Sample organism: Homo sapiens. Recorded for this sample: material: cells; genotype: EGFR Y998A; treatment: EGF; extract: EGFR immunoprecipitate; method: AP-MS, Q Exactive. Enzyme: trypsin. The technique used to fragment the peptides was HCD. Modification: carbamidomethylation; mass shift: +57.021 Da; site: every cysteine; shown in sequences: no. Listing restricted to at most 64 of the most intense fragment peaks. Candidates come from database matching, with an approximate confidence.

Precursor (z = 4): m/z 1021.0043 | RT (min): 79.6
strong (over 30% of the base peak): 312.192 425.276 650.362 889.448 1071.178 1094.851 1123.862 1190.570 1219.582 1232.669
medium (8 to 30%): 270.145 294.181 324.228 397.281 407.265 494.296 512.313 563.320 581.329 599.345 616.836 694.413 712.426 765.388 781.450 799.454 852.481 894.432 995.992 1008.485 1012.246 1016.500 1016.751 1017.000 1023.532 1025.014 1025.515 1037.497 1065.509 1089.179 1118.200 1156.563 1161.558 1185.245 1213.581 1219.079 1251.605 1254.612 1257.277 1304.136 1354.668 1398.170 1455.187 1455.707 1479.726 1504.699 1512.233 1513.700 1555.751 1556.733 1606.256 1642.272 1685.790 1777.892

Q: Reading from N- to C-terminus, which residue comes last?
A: The residue is arginine (R).

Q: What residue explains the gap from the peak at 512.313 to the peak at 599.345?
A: Peak-to-peak difference 87.032; matches serine (S), residue mass 87.032.

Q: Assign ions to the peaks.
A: 650.362 [y5] | 765.388 [y6] | 894.432 [y7] | 1232.669 [y10] | 616.836 [y10 2+] | 1479.726 [y12] | 1777.892 [y15] | 889.448 [y15 2+] | 1025.014 [y17 2+] | 1219.079 [y20 2+] | 1254.612 [y21 2+] | 1304.136 [y22 2+] | 1354.668 [y23 2+] | 1398.170 [y24 2+] | 1455.187 [y25 2+] | 1512.233 [y26 2+] | 1008.485 [y26 3+] | 1555.751 [y27 2+] | 1037.497 [y27 3+] | 1606.256 [y28 2+] | 1071.178 [y28 3+] | 1094.851 [y29 3+] | 1123.862 [y30 3+] | 1161.558 [y31 3+] | 1190.570 [y32 3+] | 1219.582 [y33 3+] | 1257.277 [y34 3+] | 312.192 [b3] | 425.276 [b4] | 512.313 [b5] | 599.345 [b6] | 712.426 [b7] | 799.454 [b8] | 294.181 [b3-H2O] | 407.265 [b4-H2O] | 494.296 [b5-H2O] | 581.329 [b6-H2O] | 694.413 [b7-H2O] | 781.450 [b8-H2O] | 852.481 [b9-H2O] | 397.281 [a4] | 1016.500 [precursor-H2O 4+] | 1016.751 [precursor-NH3 4+] | 324.228 [int(PLL)] | 1017.000 [precursor-NH3 4+ M+1] | 1025.515 [y17 2+ M+1]

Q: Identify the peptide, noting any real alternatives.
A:
  TPLLSSLSATSNNSTVACIDRN(+0.98)GLQSCPIKEDSFLQR (85%)
  PTLLSSLSATSNNSTVACIDRN(+0.98)GLQSCPIKEDSFLQR (10%)
These differ by one swap of neighbours.

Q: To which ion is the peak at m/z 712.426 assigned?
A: Ion b7 is the peak at m/z 712.426: the first 7 residues (TPLLSSL), charge 1+.

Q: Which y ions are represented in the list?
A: y5, y6, y7, y10, y12, y15, y17, y20, y21, y22, y23, y24, y25, y26, y27, y28, y29, y30, y31, y32, y33 and y34.